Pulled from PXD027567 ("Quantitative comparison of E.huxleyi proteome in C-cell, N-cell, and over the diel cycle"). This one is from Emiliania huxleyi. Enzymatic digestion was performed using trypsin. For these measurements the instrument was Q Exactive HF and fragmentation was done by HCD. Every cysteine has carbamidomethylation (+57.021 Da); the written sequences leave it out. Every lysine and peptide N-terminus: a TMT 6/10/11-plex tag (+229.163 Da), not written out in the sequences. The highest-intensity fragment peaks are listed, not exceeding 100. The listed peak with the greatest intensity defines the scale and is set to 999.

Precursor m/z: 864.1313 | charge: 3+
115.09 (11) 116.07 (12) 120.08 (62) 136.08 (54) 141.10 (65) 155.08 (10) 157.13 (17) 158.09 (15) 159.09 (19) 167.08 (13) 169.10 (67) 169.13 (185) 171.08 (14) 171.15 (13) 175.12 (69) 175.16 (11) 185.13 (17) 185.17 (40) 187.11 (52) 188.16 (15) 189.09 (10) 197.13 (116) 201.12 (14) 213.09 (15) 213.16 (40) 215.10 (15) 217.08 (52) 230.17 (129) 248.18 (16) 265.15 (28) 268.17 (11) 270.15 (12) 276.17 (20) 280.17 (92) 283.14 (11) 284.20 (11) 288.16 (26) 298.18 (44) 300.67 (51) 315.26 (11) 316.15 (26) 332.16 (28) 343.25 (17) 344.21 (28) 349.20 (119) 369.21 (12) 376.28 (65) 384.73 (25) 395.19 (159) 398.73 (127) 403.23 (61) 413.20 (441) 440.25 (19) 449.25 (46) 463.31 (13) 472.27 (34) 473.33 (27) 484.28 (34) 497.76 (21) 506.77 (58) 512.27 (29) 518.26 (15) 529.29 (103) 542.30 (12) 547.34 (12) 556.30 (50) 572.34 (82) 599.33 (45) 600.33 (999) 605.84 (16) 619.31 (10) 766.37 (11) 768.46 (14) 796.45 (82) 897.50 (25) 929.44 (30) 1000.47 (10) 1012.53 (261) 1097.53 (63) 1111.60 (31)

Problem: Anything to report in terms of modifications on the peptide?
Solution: No modifications to list.

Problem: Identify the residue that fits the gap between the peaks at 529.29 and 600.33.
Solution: A residue mass of 71.04, that of alanine (A), matches the observed gap of 71.04.

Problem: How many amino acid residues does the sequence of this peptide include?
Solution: Residue count: 22.

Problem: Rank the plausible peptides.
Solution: NQGAPVTDVVLAVPAYFTDVER [firm]

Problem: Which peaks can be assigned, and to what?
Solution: 120.08 F immonium | 136.08 Y immonium | 141.10 AP-CO internal | 157.13 LA-CO internal | 158.09 y1-NH3 | 169.10 AP internal | 169.13 PV-CO internal | 175.12 y1 | 185.13 LA internal | 185.17 VL-CO internal | 187.11 DV-CO internal | 189.09 TD-CO internal | 197.13 PV internal | 201.12 VT internal | 213.16 VL internal | 215.10 DV internal | 217.08 TD internal | 230.17 tag ion | 268.17 APV internal | 280.17 PVT-H2O internal | 284.20 VLA internal | 298.18 PVT internal | 316.15 VTD internal | 332.16 PAY internal | 344.21 b1 | 369.21 APVT internal | 403.23 y3 | 413.20 PVTD internal | 472.27 b2 | 512.27 b3-NH3 | 518.26 y4 | 529.29 b3 | 572.34 a4 | 600.33 b4 | 619.31 y5 | 766.37 y6 | 768.46 a6 | 796.45 b6 | 897.50 b7 | 929.44 y7 | 1000.47 y8 | 1012.53 b8 | 1097.53 y9 | 1111.60 b9

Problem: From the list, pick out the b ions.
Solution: b1, b2, b3, b4, b6, b7, b8 and b9.

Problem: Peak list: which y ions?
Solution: y1, y3, y4, y5, y6, y7, y8 and y9.